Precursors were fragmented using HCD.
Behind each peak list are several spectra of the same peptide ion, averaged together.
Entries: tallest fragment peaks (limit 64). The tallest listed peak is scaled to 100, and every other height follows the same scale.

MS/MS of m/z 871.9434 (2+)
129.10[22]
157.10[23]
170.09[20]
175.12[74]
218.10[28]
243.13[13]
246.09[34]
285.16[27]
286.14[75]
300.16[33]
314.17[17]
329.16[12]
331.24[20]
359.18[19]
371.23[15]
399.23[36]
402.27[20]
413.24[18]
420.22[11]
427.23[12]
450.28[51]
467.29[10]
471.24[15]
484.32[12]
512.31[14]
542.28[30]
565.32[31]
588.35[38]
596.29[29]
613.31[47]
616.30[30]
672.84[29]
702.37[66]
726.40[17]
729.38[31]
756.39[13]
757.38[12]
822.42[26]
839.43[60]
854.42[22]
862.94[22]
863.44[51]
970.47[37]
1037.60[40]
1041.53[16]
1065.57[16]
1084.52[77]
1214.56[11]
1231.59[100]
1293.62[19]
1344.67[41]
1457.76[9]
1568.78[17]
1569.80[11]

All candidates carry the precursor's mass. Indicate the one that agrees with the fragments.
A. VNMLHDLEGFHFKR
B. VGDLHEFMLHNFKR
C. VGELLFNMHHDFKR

(C)
How many b and y ions does each candidate match? 5 for A, 6 for B and 21 for C.

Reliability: 99%
Annotated peaks: 1231.59 y9; 1084.52 y8; 286.14 b3; 175.12 y1; 702.37 y5; 839.43 y6; 863.44 precursor-NH3 2+; 450.28 y3; 1344.67 y10; 970.47 y7; 399.23 b4; 246.09 int NM; 300.16 int GEL; 729.38 y11 2+; 565.32 y4; 616.30 y9 2+; 672.84 y10 2+; 218.10 int NM-CO; 822.42 y13 2+; 157.10 b2; 129.10 a2; 862.94 precursor-H2O 2+; 1293.62 b11; 413.24 int GELL; 1568.78 b13; 1041.53 b9; 371.23 a4; 512.31 b5; 243.13 int EL; 484.32 a5; 1214.56 y9-NH3; 1569.80 b13 isotope; 1457.76 y11